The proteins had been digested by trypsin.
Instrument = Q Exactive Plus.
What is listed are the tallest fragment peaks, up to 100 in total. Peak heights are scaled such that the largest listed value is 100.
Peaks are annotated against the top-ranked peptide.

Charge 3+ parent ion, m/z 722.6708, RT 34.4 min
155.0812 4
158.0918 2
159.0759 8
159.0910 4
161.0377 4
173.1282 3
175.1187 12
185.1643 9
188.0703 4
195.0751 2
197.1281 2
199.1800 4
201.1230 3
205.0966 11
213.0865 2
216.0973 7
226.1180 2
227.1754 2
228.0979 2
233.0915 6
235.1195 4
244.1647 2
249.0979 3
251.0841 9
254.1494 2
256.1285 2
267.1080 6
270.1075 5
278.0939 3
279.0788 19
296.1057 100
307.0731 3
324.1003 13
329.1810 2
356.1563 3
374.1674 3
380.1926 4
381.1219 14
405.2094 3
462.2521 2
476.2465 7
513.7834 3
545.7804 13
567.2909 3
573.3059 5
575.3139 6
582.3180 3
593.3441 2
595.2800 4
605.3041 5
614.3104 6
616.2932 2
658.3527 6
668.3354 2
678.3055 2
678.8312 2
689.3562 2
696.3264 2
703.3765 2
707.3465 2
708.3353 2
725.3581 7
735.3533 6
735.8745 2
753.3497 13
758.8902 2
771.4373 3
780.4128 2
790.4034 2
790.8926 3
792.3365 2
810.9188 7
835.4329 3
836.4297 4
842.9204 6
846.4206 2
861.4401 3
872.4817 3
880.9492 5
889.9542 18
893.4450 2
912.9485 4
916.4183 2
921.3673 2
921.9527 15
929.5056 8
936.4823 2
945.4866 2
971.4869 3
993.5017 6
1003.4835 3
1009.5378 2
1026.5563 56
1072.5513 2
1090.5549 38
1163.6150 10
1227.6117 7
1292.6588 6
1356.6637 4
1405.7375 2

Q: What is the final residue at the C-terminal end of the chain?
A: Arginine (R).

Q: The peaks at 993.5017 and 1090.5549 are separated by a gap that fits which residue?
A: Observed difference: 97.0532. Matching residue: proline (P). Residue mass: 97.0528.

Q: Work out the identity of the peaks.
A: 175.12 is y1, 405.21 is y3, 476.25 is y4, 575.31 is y5, 835.43 is y7, 936.48 is y8, 993.50 is y9, 1090.55 is y10, 545.78 is y10++, 1227.61 is y11, 614.31 is y11++, 1356.66 is y12, 678.83 is y12++, 842.92 is y15++, 893.45 is y16++, 921.95 is y17++, 1003.48 is y18++, 324.10 is b2, 381.12 is b3, 158.09 is y1-NH3, 658.35 is y6-CH4SO, 771.44 is y7-CH4SO, 872.48 is y8-CH4SO, 929.51 is y9-CH4SO, 1026.56 is y10-CH4SO, 1072.55 is y10-H2O, 513.78 is y10-CH4SO++, 1163.62 is y11-CH4SO, 605.30 is y11-H2O++, 1292.66 is y12-CH4SO, 1405.74 is y13-CH4SO, 790.40 is y14-H2O++, 790.89 is y14-NH3++, 810.92 is y15-CH4SO++, 861.44 is y16-CH4SO++, 889.95 is y17-CH4SO++, 912.95 is y17-H2O++, 971.49 is y18-CH4SO++, 792.34 is b7-H2O, 921.37 is b8-H2O, 296.11 is a2, 155.08 is int(PG), 159.08 is int(GT), 216.10 is int(SQ), 235.12 is int(HP), 249.10 is int(EH-H2O), 256.13 is int(PGT), 267.11 is int(EH), 329.18 is int(SQI), 374.17 is int(GTSQ), 380.19 is int(IEH)

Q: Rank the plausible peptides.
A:
  C[Carbamidomethyl]YGTSQIEHPGTLM[Oxidation]VATER	0.99

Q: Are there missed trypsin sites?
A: None present.

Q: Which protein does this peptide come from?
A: sulfate adenylyltransferase (PHATRDRAFT_42282, B7GA44), residues 128 to 146.